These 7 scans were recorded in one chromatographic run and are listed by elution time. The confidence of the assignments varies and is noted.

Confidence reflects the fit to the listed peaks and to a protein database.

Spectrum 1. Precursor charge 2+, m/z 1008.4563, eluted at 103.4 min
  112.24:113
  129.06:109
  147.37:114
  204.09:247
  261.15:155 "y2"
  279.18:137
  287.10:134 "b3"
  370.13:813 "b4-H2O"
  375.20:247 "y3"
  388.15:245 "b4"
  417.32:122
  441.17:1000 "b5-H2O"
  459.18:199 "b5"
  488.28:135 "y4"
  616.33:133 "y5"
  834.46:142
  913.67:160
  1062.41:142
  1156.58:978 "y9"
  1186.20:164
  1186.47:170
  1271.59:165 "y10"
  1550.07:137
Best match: [+43.0058]-GGETAQSADPQWEQLNNK - high, 90%
Protein match: Heparin cofactor 2 (SERPIND1, F6XIG8)
Organism: Macaca mulatta

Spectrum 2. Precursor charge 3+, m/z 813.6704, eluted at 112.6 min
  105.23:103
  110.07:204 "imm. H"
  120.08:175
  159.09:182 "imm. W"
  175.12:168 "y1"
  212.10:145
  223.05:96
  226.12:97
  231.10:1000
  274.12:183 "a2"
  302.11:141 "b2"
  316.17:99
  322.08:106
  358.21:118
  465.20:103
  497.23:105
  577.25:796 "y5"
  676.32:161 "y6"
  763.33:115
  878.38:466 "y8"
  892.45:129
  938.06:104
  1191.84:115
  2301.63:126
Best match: DWDSPYSHDLDASADSVGNAC[+57.0215]R picked at isotope +1 - low, 60%; anything else - low, 40%

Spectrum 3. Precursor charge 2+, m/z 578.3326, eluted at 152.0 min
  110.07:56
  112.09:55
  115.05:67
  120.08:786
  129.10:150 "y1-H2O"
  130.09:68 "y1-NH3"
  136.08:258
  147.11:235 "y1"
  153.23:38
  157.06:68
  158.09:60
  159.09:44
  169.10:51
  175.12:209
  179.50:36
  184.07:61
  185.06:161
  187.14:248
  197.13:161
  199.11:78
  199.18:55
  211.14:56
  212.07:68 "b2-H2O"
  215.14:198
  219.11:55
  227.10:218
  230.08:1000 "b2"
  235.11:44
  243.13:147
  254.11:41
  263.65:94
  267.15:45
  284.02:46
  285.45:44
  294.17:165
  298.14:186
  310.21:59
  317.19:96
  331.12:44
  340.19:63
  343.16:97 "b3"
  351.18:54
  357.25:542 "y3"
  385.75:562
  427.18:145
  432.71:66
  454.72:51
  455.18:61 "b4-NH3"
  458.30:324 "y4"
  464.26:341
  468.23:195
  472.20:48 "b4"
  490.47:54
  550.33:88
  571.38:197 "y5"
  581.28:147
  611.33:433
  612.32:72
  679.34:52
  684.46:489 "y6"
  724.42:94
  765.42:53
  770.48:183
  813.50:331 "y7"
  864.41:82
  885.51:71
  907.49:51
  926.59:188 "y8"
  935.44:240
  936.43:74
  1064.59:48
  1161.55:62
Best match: NN[+0.9840]LELLTPLK - moderate, 80%; N[+0.9840]NLELLTPLK - very low, 15%
Localization is not certain.

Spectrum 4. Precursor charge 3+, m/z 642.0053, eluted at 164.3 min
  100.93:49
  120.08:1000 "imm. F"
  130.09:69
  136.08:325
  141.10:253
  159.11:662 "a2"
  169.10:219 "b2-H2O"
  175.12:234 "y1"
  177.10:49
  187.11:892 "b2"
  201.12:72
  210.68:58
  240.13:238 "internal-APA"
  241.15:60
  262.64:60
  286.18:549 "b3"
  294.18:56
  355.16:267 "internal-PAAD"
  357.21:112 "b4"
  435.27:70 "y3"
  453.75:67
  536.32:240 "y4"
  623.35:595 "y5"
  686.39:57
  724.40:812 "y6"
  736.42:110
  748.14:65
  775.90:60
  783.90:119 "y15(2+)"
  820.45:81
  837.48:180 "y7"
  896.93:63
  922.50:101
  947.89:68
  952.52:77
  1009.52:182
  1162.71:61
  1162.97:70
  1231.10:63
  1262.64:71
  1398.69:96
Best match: SVVAPAADGGFNLTSTFLR picked at isotope +1 - very high, 99%

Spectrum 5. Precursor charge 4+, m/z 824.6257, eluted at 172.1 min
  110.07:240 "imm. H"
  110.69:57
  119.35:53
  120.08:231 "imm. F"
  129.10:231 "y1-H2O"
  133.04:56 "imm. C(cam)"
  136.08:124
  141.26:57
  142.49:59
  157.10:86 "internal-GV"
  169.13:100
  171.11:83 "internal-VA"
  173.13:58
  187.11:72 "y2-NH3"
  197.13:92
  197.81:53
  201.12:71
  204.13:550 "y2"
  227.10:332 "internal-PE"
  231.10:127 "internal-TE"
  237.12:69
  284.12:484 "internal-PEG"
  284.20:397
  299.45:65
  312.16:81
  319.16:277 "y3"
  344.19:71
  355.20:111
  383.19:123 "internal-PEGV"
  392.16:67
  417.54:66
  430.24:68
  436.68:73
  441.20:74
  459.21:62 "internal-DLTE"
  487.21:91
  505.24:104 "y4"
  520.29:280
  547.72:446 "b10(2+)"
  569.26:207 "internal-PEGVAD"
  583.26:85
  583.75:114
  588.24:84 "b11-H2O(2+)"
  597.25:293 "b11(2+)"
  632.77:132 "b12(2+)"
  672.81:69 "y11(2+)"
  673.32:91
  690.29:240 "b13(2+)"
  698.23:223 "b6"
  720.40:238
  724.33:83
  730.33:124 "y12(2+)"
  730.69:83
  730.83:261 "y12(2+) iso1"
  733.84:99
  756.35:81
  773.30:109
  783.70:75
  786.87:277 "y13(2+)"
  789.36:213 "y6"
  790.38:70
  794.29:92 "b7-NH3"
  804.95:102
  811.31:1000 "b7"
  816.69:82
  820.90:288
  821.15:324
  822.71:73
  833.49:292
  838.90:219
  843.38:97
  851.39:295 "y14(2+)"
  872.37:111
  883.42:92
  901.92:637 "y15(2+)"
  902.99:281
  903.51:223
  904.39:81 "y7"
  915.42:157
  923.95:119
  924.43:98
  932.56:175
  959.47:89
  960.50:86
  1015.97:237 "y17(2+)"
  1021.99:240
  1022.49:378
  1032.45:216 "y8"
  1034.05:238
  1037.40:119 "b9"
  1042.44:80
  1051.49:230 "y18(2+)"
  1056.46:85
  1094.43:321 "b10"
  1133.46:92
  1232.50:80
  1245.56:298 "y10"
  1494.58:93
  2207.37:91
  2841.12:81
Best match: DGNC[+57.0215]HNLPEGVADLTEIDVNVQDHFWDGK picked at isotope +1 - very high, 99%
Protein match: Stimulator of chondrosis 1 (F6PPY8)
Organism: Macaca mulatta

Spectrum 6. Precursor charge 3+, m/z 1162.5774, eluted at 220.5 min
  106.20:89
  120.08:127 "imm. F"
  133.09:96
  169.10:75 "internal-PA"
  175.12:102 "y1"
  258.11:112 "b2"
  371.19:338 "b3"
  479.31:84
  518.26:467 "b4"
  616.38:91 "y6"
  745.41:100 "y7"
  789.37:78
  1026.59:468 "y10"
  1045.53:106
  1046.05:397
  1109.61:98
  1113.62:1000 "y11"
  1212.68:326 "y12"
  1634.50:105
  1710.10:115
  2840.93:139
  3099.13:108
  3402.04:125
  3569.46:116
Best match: QELFPFGPGQGDLELEDGDDLVSPALELSGALR picked at isotope +1 - high, 90%
Protein match: Nidogen-1 (NID1, F7DF16)
Organism: Macaca mulatta

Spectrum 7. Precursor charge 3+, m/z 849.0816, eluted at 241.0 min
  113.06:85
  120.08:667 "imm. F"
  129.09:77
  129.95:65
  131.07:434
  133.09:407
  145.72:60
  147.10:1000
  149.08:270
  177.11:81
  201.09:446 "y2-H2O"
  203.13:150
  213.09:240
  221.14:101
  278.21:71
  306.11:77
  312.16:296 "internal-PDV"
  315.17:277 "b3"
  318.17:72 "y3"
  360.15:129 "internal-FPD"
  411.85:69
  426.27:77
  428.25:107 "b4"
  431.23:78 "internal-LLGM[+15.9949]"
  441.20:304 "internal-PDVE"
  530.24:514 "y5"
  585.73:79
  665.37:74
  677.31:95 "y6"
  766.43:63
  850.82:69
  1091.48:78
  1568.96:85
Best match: NSLLGM[+15.9949]EGANSIFSGFLLFPDVEA picked at isotope +1 - low, 55%; NSLLGM[+15.9949]EGAN[+0.9840]SIFSGFLLFPDVEA - very low, 5%; anything else - low, 40%
The 1 Da shift has two readings: isotope or deamidation.

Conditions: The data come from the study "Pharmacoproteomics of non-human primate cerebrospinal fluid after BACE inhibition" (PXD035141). The sample was obtained from Macaca mulatta. Experimental condition: material: cerebrospinal fluid. Digested with trypsin. Acquired on Q Exactive with HCD.